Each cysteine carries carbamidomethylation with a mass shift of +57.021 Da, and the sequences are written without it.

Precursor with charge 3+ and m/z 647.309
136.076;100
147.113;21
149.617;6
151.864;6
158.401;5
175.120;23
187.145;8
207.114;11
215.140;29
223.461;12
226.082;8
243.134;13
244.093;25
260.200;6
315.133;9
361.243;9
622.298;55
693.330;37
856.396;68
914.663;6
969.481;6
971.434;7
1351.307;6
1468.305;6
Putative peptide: IEEELGDNAIYAGENFR
Match confidence: high
Monoisotopic mass: 1938.8959 Da
Cleavages seen: 6 of 16
From protein: Enolase (SMACR_00379, A0A8S8ZQ61)
Position in protein: 417-433
Protein's organism: Sordaria macrospora
Marked peaks:
136.08 → imm(Y)
175.12 → y1
215.14 → a2
226.08 → internal-EN-H2O
243.13 → b2
244.09 → internal-EN
622.30 → y5
693.33 → y6
856.40 → y7
969.48 → y8
971.43 → b9

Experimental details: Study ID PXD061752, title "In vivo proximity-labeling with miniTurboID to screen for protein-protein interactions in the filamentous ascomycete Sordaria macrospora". Sample source (organism): Sordaria macrospora. Recorded for this sample: material: mycelium, biotin affinity-enriched proteins; medium: Biomalt maize medium. The protease here was trypsin. Note that the instrument was Q Exactive HF. Fragment peaks have been charge-reduced to 1+ wherever their charge could be determined.